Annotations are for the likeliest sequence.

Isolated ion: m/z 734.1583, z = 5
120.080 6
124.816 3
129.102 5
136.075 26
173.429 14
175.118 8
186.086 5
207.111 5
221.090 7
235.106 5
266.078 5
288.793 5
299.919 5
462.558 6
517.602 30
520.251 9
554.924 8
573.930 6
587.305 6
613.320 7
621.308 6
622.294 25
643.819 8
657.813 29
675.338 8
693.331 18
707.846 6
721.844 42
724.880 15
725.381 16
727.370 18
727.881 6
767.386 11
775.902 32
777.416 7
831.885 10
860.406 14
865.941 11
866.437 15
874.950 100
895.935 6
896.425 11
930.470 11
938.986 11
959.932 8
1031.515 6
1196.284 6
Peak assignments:
  874.950 y15++
  721.844 b16++
  775.902 y13++
  517.602 y13+++
  657.813 b14++
  136.075 imm Y
  622.294 b13++
  693.331 b15++
  727.370 y12++
  866.437 y15-NH3++
  860.406 b19++
  930.470 y16-NH3++
  938.986 y16++
  865.941 y15-H2O++
  767.386 b7
  831.885 b18++
  520.251 b11++
  175.118 y1
  959.932 b21++
  554.924 b18+++
  613.320 y10++
  221.090 int. GY
  1031.515 y19++
  120.080 imm F
  621.308 int. PTPPMP
  462.558 b15+++
  573.930 b19+++
  235.106 int. SF
  207.111 int. SF-CO
  186.086 int. GGA
Best hit: RLSSAHN(deam)GGSAFGAAGYGGAQPTPPMPTRPVSFHER (80%)

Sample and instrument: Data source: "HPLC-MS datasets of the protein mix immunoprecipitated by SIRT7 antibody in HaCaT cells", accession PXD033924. Taxonomy: Homo sapiens. The peptides come from proteins digested with trypsin. The mass spectrometer used was Orbitrap Fusion, with HCD as the fragmentation method.